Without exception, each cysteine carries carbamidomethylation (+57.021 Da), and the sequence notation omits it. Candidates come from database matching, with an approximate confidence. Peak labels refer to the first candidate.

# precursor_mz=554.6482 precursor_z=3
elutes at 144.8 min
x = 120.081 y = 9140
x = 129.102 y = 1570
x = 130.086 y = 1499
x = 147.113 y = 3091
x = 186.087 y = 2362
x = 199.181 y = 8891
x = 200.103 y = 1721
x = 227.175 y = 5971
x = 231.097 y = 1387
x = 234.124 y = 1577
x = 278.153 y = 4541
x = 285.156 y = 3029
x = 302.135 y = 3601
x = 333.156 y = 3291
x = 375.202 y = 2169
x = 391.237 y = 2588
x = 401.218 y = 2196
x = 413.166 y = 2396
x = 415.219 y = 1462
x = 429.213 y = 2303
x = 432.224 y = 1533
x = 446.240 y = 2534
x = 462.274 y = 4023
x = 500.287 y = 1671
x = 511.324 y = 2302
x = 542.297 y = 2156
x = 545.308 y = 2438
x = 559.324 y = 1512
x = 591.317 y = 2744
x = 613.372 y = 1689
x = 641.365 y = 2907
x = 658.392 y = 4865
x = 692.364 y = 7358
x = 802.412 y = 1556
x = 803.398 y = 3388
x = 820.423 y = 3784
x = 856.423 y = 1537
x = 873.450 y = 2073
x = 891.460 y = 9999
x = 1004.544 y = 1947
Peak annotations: y8 at 891.460, F immonium at 120.081, a2 at 199.181, y6 at 692.364, b2 at 227.175, b6 at 658.392, y2 at 278.153, y4 at 462.274, y7 at 820.423, TEA internal at 302.135, y7-NH3 at 803.398, ANF internal at 333.156, y1 at 147.113, VAN internal at 285.156, b6-NH3 at 641.365, y5 at 591.317, y3 at 391.237, ANFL internal at 446.240, AN internal at 186.087, b5 at 511.324, NFL internal at 375.202, y8-H2O at 873.450, y9 at 1004.544, AQ internal at 200.103, y1-H2O at 129.102, y7-H2O at 802.412, VANF internal at 432.224, y1-NH3 at 130.086, TEAL internal at 415.219, TE internal at 231.097
Best match: ILVANFLAQTEALMK
Confidence: high, 99%
Modified residues: none
Chemical formula: C76H128N18O21S
Error: +0.3 ppm
Backbone bonds with an ion: 11 of 14
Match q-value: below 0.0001
From protein: Glucose-6-phosphate isomerase (gpia, A0A8C4GXS2)
Order not fixed by the main ion series: V3-N5

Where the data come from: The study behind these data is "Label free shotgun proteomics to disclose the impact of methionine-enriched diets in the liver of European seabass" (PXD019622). Sample origin: Dicentrarchus labrax. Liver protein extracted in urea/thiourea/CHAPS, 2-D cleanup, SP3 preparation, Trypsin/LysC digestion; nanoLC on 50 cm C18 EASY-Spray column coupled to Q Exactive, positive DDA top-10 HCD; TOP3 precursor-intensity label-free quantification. Sample details: material: liver; time: 85 days of feeding. Proteolysis: trypsin. These spectra were measured on Q Exactive.